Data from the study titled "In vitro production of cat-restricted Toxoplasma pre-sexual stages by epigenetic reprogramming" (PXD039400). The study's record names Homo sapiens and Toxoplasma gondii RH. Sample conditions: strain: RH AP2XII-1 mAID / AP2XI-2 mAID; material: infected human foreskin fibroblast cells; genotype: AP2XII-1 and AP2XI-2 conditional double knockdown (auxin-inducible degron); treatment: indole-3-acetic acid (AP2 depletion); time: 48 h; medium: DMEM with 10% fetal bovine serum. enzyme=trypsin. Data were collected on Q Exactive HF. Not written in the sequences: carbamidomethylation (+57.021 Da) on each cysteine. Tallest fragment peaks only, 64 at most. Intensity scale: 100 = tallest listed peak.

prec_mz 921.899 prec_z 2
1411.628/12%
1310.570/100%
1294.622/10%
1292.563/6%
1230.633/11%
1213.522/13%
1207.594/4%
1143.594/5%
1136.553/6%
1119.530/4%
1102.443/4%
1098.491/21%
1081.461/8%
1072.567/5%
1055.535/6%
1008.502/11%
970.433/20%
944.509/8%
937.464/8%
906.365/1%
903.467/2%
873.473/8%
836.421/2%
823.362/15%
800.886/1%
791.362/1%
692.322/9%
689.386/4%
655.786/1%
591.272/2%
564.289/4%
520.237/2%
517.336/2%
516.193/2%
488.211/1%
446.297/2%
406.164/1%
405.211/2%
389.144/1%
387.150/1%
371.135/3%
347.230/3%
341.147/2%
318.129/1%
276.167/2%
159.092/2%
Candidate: DSWCSAQATM[+15.9949]GDAVSIK
Certainty: probable, 90%
Modified residues: oxidation on M10 | Calculated monoisotopic mass: 1841.7924 Da | Observed mass: 1841.783 Da | Residues whose order the peaks leave open: D1-W3, G11-D12, S15-K17
Interpreted peaks:
y3	347.23
y4	446.30
y5	517.34
y7	689.39
y8	836.42
y9	937.46
y10	1008.50
y11	1136.55
y12	1207.59
y13	1294.62
b3	389.14
y9-CH4SO	873.47
y10-CH4SO	944.51
y11-CH4SO	1072.57
y11-NH3	1119.53
y12-CH4SO	1143.59
y13-CH4SO	1230.63
b3-H2O	371.14
imm W	159.09